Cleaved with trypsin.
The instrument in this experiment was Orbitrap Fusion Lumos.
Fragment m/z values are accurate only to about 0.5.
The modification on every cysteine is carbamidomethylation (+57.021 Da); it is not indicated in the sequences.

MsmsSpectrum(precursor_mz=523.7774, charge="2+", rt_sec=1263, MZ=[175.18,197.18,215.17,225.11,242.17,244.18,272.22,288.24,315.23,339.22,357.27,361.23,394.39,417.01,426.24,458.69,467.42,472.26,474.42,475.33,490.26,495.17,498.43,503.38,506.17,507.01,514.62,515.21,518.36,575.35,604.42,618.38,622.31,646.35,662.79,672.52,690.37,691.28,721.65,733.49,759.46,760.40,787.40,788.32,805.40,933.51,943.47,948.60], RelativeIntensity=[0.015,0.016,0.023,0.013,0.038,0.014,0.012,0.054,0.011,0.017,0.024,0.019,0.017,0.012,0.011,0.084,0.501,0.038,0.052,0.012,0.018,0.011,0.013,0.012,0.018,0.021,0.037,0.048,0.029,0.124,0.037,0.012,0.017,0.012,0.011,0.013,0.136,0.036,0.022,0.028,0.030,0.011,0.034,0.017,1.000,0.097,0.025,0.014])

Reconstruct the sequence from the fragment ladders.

Precursor m/z 523.7774, charge 2+, neutral mass 1045.540 Da.

y series | from C-terminus | start H2O + H+ (19.018):
y1 175.18: +156.16 = R
y2 288.24: +113.06 = L/I
y? 474.42: +186.18 = a gap that could be W, or A + D, or E + G, or S + V
y? 575.35: +100.93 = T
y? 690.37: +115.02 = D
y? 805.40: +115.03 = D
y? 933.51: +128.11 = K/Q
Between the last y ion and the whole peptide (MH+): 113.04 = L/I

The b series is read from the N-terminus and starts from a proton (1.007):
b2 242.17: +241.16 = a gap that could be K/Q + L/I
b3 357.27: +115.10 = D
b4 472.26: +114.99 = D
b? 759.46: +287.20 = a gap that could be M + R, or T + W
What is left from the last b ion to MH+ less water: 269.08 = a gap that could be L/I + R

Sequence with mass gaps: L(K/Q)DDT(186.18 Da)LR. Any L could be I.

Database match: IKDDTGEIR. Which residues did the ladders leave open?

186.18 = GE (calculated 186.064)
Total: 1045.540 Da calculated, 1045.540 Da from the precursor.

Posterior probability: 0.99
Fragment matches: 805.40 y7 | 467.42 y8^2+ | 690.37 y6 | 575.35 y5 | 933.51 y8 | 458.69 y8-H2O^2+ or y8-NH3^2+ | 288.24 y2 | 474.42 y4 | 472.26 b4 | 242.17 b2 | 691.28 y6 M+1 | 787.40 y7-H2O | 759.46 b7 | 357.27 b3 | 788.32 y7-H2O M+1 | 175.18 y1 | 475.33 y4 M+1 | 760.40 b7 M+1